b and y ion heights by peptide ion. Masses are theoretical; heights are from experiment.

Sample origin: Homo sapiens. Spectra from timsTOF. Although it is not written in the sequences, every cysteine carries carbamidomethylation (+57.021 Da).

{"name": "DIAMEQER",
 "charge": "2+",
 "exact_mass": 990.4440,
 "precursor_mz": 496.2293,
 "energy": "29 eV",
 "Mz": [229.118,300.155,431.196,432.220,561.263,692.303,763.340,876.424],
 "int": [11,7,11,17,20,50,100,13],
 "assignment": ["b2","b3","b4","y3","y4","y5","y6","y7"]}

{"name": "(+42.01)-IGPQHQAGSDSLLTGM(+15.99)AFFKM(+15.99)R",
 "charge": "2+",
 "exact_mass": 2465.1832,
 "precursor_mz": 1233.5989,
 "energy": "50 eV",
 "Mz": [703.352,815.423,1233.586,1233.612,1504.739],
 "int": [67,67,96,100,90],
 "assignment": ["b6","y6","b12","y10","b15"]}

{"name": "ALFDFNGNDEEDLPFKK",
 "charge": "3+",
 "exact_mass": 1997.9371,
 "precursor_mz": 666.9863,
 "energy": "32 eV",
 "Mz": [260.168,275.208,316.710,332.197,374.224,422.276,438.745,447.224,519.329,560.780,594.292,617.801,632.413,646.312,703.333,708.335,747.440,776.868,834.381,876.483,907.915,1005.525,1120.552,1234.595,1291.616,1367.539,1405.659,1552.728],
 "int": [52,38,38,18,50,45,59,24,60,67,17,51,14,48,38,32,24,52,60,35,100,26,28,29,16,19,14,22],
 "assignment": ["y4²⁺","y2","y5²⁺","b3","y6²⁺","y3","y7²⁺","b4","y4","y9²⁺","b5","y10²⁺","y5","y11²⁺","y12²⁺","b6","y6","y13²⁺","y14²⁺","y7","y15²⁺","y8","y9","y10","y11","b12","y12","y13"]}

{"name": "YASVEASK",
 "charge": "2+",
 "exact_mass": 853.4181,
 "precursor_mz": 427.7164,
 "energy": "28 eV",
 "Mz": [305.182,421.208,434.225,550.251,620.325,691.362,708.320],
 "int": [59,27,43,70,100,24,19],
 "assignment": ["y3","b4","y4","b5","y6","y7","b7"]}

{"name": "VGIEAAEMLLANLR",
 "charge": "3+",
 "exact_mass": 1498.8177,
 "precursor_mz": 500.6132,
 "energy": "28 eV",
 "Mz": [288.203,402.246,470.261,473.283,541.298,586.367,670.341,699.451,801.381,830.492,914.465,959.534],
 "int": [67,65,41,70,58,100,52,92,89,61,38,25],
 "assignment": ["y2","y3","b5","y4","b6","y5","b7","y6","b8","y7","b9","y8"]}

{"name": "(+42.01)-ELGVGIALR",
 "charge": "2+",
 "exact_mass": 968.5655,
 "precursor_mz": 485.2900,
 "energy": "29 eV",
 "Mz": [342.166,359.240,472.324,498.256,529.346,628.414,685.436,798.520],
 "int": [50,24,20,15,53,39,100,23],
 "assignment": ["b3","y3","y4","b5","y5","y6","y7","y8"]}

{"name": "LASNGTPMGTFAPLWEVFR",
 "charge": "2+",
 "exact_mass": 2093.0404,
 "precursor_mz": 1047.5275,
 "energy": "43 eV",
 "Mz": [550.298,736.378,849.462,946.515,1017.552,1164.620],
 "int": [87,100,73,88,79,67],
 "assignment": ["y4","y5","y6","y7","y8","y9"]}